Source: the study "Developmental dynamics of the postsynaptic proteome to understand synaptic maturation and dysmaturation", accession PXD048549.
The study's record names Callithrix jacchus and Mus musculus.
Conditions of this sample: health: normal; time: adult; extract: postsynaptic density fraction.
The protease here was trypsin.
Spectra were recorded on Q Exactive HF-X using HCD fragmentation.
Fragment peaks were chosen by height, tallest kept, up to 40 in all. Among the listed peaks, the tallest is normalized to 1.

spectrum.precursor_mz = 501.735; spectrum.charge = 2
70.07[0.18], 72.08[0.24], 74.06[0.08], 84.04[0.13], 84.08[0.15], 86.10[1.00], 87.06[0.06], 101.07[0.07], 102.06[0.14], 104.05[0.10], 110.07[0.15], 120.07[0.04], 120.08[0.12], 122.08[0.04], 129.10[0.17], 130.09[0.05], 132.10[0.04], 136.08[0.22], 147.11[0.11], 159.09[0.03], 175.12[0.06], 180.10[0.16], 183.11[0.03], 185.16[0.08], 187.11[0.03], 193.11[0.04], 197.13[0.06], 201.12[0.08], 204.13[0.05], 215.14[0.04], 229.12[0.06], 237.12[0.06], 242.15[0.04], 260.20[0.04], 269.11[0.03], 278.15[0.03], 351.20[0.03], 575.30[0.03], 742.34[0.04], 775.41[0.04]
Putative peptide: IM[+15.9949]EDFFGK (near certain)
Modifications: oxidation on M2
Monoisotopic mass: 1001.4528 Da
Share of listed intensity explained: 52%
Bond coverage: 4 of 7
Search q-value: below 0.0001
Protein: Versican core protein (VCAN, F7ECL4)
Location: 632-639
Precursor neutral mass: 1001.455 Da
Peak annotations:
- Imm-E-H2O, 84.04
- Imm-K-NH3, 84.08
- Imm-L/I, 86.10
- Imm-E, 102.06
- Imm-M, 104.05
- Imm-F, 120.08
- y1-H2O, 129.10
- y1-NH3, 130.09
- y1, 147.11
- y2-NH3, 187.11
- b2-CH4SO, 197.13
- y2, 204.13
- y3, 351.20
- y6, 742.34